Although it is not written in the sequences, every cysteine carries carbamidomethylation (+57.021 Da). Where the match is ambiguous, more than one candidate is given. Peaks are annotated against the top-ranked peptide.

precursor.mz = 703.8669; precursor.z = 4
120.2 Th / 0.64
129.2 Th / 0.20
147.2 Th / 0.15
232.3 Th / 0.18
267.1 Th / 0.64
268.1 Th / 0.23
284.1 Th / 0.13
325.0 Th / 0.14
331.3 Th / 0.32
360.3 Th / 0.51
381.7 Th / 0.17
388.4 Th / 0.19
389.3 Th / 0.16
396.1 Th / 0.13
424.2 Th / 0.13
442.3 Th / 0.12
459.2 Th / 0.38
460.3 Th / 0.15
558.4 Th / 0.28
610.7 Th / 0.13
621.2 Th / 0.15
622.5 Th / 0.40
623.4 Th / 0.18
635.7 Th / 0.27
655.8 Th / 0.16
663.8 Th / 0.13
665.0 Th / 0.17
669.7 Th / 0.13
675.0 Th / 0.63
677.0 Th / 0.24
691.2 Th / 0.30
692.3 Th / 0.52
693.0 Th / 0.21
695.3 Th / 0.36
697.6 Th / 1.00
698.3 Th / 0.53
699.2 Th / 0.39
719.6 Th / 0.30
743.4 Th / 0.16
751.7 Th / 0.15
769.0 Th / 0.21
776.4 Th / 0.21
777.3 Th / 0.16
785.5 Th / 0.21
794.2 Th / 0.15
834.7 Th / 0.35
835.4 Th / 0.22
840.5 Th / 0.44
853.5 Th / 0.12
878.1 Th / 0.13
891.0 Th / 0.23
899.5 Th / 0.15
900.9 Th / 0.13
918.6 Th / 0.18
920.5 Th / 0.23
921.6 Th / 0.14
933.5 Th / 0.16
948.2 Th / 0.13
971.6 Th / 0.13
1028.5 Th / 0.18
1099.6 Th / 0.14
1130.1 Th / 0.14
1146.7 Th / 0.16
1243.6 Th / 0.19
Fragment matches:
- F immonium, 120.2
- y2, 232.3
- a2, 267.1
- y3, 331.3
- y6++, 360.3
- a3, 396.1
- b3, 424.2
- y4-NH3, 442.3
- y4, 459.2
- y4 isotope, 460.3
- y12++ or y5, 622.5
- b11++, 665.0
- y6, 719.6
- y14++, 743.4
- y7, 776.4
- y23+++, 840.5
- b7, 899.5
- y9, 920.5
- y9 isotope, 921.6
- b8, 1028.5
- b9, 1099.6
- y11, 1146.7
- y12, 1243.6
Candidates:
* FFEGRDFEAQTLKPLLGSGPYQVGR - 99%
Modified residues: none
Error: +1.4 ppm
Bonds covered: 14 of 24
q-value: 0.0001
Neutral mass: 2811.438 Da
Order not shown by the fragments: G4-F7, Q10-T11, L12-K13, G17-S18, P20-Y21, G24-R25

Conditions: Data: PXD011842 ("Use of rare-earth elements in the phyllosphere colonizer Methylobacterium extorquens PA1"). The biological material was derived from Methylorubrum extorquens PA1. Sample conditions: strain: PA1; material: bacterial cells; setting: in planta (Arabidopsis thaliana phyllosphere). The sample was digested using trypsin. Data were collected with HCD fragmentation on Orbitrap Fusion. Fragments were measured at unit resolution, so match them within 0.5 m/z.